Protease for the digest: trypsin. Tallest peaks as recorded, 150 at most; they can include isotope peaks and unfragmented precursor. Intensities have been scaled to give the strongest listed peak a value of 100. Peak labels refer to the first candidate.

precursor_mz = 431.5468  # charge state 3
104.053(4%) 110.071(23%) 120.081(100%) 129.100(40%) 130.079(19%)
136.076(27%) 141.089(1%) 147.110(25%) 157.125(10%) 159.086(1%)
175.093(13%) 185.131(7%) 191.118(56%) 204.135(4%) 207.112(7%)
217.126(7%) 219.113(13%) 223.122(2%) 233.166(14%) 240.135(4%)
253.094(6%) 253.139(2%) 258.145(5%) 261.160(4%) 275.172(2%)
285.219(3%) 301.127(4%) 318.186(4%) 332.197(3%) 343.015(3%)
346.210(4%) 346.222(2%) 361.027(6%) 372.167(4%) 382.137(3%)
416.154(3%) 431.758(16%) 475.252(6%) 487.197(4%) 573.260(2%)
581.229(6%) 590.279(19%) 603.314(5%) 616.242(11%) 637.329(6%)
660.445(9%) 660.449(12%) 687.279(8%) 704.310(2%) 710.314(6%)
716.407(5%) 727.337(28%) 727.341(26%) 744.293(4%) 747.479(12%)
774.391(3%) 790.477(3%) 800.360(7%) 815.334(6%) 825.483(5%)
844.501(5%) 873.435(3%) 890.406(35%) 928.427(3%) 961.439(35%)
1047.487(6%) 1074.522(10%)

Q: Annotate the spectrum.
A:
* 110.071 = imm. H
* 120.081 = imm. F
* 136.076 = imm. Y
* 185.131 = int IA
* 191.118 = a2
* 219.113 = b2
* 233.166 = int FI-CO
* 253.094 = int HD
* 258.145 = y2-NH3
* 261.160 = int FI
* 275.172 = y2
* 332.197 = b3
* 346.210 = y3
* 372.167 = int AYH
* 382.137 = int HDE
* 475.252 = y4
* 487.197 = int AYHD
* 590.279 = y5
* 710.314 = y6-NH3
* 727.337 = y6
* 890.406 = y7
* 961.439 = y8
* 1074.522 = y9

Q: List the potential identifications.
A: AFIAYHDEAQK
Reliability: firm

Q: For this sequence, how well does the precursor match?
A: Error in ppm: -0.9 (calculated m/z 431.5472).